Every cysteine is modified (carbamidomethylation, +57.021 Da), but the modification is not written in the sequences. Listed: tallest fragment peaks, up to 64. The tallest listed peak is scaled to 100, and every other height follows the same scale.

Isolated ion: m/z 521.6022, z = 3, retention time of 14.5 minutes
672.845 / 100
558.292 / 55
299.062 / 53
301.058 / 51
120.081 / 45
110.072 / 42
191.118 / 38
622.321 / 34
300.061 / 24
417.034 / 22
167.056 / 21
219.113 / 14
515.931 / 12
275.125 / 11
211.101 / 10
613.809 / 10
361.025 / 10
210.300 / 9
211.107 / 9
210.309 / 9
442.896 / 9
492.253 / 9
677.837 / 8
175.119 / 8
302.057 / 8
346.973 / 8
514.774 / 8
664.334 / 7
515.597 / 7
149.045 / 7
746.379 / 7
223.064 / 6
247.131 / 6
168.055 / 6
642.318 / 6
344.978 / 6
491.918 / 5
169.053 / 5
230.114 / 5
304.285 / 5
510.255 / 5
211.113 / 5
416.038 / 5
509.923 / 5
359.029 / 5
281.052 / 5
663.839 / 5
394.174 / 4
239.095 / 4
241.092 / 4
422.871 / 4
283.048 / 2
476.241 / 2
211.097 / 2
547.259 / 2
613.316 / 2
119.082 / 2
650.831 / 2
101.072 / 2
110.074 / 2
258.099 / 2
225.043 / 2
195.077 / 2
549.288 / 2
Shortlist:
* AFTQSSCLSIHRR (99%)
Modifications: only the fixed ones
Theoretical neutral mass: 1561.7783 Da
Organism: Homo sapiens
Interpreted peaks:
- 175.12: y1
- 514.77: y8++
- 558.29: y9++
- 622.32: y10++
- 672.85: y11++
- 746.38: y12++
- 219.11: b2
- 549.29: y9-H2O++
- 613.32: y10-H2O++
- 613.81: y10-NH3++
- 663.84: y11-H2O++
- 664.33: y11-NH3++
- 191.12: a2
- 515.60: precursor-H2O+++
- 230.11: internal TQ
- 101.07: Q immonium
- 110.07: H immonium
- 120.08: F immonium
- 515.93: precursor-H2O+++ 13C

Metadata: Organism of origin: Homo sapiens. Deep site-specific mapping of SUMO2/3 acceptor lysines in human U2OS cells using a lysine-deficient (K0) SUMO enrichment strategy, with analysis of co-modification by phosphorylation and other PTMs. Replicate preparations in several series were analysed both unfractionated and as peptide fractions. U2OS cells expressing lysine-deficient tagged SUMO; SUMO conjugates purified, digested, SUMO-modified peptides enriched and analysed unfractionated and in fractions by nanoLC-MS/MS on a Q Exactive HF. Sample details: strain: U2OS; material: cells; method: Q Exactive HF; fraction: F6. enzyme=trypsin. Dissociation method: HCD.